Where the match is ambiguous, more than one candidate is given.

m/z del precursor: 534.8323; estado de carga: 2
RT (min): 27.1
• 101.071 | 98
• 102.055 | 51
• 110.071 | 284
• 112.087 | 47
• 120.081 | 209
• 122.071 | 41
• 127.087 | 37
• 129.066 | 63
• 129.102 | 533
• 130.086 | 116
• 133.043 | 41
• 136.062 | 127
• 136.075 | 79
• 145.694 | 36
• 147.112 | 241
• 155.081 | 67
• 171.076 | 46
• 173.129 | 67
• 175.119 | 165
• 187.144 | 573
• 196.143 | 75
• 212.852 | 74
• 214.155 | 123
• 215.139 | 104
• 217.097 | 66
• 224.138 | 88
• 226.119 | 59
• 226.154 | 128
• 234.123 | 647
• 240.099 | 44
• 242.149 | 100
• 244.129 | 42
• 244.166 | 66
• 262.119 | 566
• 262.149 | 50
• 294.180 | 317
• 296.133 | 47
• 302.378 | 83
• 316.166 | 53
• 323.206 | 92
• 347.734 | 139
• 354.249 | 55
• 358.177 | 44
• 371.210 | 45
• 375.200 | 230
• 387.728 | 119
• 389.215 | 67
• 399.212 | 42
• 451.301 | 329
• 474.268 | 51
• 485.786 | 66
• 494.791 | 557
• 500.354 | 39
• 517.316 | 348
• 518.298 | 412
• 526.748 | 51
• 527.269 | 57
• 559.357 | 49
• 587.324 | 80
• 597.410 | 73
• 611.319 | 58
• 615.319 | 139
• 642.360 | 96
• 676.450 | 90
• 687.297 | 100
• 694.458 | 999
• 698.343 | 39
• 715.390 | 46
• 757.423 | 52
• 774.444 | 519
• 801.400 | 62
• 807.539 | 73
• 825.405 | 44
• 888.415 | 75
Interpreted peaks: 147.112 -> y_1+ +K, 244.166 -> y_2+ +P, 500.354 -> y_4+ +KK, 597.410 -> y_5+ +P, 694.458 -> y_6+ +P, 347.734 -> y_6++, 807.539 -> y_7+ +I, 262.119 -> b_2+ +NF, 375.200 -> b_3+ +I, 129.102 -> y_1-H2O+, 130.086 -> y_1-NH3+, 226.154 -> y_2-H2O+, 354.249 -> y_3-H2O+, 358.177 -> b_3-NH3+, 234.123 -> a_2+, 323.206 -> int. PPK, 451.301 -> int. PPKK, 120.081 -> F immonium
Proposed peptide: NFIPPKKPK (0.99)
Calculated monoisotopic mass: 1067.6492 Da
Error: +0.8 ppm
Intensity explained: 42%

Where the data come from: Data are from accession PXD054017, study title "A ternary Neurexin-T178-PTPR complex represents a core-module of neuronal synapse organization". Organisms in this study: Mus musculus and Rattus norvegicus. Conditions of this sample: material: brain membrane fraction; treatment: none (input membranes); method: Q Exactive HF-X, HCD top25. The sample was digested using trypsin. Peptides were fragmented with HCD.